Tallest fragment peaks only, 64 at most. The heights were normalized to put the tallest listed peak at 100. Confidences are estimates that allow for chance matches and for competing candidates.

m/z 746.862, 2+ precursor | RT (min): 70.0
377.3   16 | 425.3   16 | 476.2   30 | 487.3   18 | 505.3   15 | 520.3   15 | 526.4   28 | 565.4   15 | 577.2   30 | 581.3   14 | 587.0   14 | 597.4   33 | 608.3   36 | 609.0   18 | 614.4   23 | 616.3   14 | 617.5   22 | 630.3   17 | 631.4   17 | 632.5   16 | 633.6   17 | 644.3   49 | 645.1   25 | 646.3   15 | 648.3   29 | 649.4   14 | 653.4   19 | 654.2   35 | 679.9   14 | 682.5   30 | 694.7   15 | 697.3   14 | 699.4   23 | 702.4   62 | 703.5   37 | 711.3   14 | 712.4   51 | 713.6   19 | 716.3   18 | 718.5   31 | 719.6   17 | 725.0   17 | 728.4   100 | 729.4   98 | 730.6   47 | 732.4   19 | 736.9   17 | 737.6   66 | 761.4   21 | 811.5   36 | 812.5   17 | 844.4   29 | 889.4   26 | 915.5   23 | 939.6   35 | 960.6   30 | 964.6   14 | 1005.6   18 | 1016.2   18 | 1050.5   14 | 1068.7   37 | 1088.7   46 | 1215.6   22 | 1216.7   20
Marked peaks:
- y4, 526.4
- y5, 597.4
- y6, 712.4
- y7, 811.5
- y8, 939.6
- y9, 1068.7
- y10, 1215.6
- y10^2+, 608.3
- b3, 425.3
- prec-H2O^2+, 737.6
- y7 isotope, 812.5
- y10 isotope, 1216.7
Peptide call: NYFEQVDAHLTR
How sure: secure, 99%
Competing matches: none close
Bonds covered: 7 of 11; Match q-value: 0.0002; Protein: Uncharacterized protein (MXAN_4157, Q1D4U1); Position in protein: 96-107

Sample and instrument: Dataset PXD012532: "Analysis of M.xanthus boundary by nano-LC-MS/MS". Material from Myxococcus xanthus DK 1622 was analysed. Conditions of this sample: strain: DK1622; material: colony cells from interaction zone; medium: CTT agar (1.5%); pairing: wild type with wild type (non-boundary); genotype: wild type. Protein cleavage by trypsin. The instrument in this experiment was LTQ Orbitrap Velos; ions were fragmented by CID. Fragment masses are of low resolution, good to about 0.5 m/z.